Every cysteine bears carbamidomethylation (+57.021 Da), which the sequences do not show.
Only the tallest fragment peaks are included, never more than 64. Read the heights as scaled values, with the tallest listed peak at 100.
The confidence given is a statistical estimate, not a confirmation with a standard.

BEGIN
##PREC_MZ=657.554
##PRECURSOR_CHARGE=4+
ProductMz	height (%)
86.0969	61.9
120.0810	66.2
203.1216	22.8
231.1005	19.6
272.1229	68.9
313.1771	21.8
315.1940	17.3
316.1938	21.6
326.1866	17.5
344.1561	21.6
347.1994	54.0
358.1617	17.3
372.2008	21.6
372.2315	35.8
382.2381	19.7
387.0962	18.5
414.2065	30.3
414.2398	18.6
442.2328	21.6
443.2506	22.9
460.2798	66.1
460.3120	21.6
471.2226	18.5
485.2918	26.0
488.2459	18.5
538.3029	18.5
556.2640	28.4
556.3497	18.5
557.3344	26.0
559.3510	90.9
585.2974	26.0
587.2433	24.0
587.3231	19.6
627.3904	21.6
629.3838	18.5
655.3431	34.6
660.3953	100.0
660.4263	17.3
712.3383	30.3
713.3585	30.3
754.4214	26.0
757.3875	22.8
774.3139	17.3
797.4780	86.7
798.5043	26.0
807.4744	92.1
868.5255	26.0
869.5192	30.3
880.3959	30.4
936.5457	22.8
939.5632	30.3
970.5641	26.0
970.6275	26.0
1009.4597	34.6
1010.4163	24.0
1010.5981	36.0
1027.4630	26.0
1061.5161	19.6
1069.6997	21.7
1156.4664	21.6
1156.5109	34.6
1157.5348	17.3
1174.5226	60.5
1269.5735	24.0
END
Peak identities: y(3)+ (347.1994) | y(4)+ (460.2798) | y(5)+ (559.3510) | y(6)+ (660.3953) | y(7)+ (807.4744) | b(2)+ (231.1005) | b(9)+ (1027.4630) | b(10)+ (1174.5226) | b(8)-H2O+ (880.3959) | b(9)-H2O+ (1009.4597) | b(10)-H2O+ (1156.5109) | b(11)-H2O+ (1269.5735) | internal IED (358.1617) | imm(L/I) (86.0969) | imm(F) (120.0810)
Shortlist:
  ETGLSHLCEFIEDCEFTVLATR, highly likely
Matched intensity: 38% | Cleavages seen: 8 of 21 | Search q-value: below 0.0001 | Protein match: Coatomer subunit gamma-1 (COPG1, Q9Y678) | Protein positions: 433-454 | Protein's organism: Homo sapiens

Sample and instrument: Sample species: Homo sapiens. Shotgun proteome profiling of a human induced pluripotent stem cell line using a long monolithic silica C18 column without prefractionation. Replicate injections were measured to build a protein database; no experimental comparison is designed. The sample: material: induced pluripotent stem cells; strain: 32R1-P32. Cleaved with trypsin. Instrument of acquisition: TripleTOF 5600.